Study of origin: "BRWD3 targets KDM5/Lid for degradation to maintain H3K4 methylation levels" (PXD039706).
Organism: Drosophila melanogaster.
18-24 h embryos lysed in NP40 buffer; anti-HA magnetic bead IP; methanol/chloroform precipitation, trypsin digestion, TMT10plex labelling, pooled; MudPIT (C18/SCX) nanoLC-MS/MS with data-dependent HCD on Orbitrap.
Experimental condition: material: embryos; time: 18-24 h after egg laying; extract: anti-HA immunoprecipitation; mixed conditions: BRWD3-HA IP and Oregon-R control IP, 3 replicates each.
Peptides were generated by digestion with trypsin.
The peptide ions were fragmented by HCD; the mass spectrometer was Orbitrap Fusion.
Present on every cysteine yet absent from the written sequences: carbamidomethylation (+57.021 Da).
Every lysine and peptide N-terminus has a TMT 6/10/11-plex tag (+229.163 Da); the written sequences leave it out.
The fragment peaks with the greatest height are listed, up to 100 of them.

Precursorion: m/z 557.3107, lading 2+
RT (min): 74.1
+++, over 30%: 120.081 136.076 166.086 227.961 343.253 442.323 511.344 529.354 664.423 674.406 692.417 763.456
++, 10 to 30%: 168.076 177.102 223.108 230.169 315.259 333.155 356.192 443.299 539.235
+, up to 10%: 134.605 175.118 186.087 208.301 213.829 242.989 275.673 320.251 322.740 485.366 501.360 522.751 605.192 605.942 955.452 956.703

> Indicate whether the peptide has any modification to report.
No reportable modification.

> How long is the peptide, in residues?
8 residues in total.

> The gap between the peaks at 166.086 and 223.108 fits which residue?
The separation is 57.022, consistent with glycine (G) at residue mass 57.021.

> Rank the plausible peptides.
IVSYAQGF (0.99)

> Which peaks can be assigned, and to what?
- 120.081: imm. F
- 136.076: imm. Y
- 166.086: y1
- 186.087: int. QG
- 223.108: y2
- 230.169: tag ion
- 315.259: a1
- 333.155: y3-18
- 343.253: b1
- 442.323: b2
- 501.360: a3
- 511.344: b3-18
- 529.354: b3
- 664.423: a4
- 674.406: b4-18
- 692.417: b4
- 763.456: b5

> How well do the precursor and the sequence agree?
Theory gives m/z 557.3107; the error is then 0.0 ppm.

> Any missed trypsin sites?
None were missed.

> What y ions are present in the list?
y1 and y2.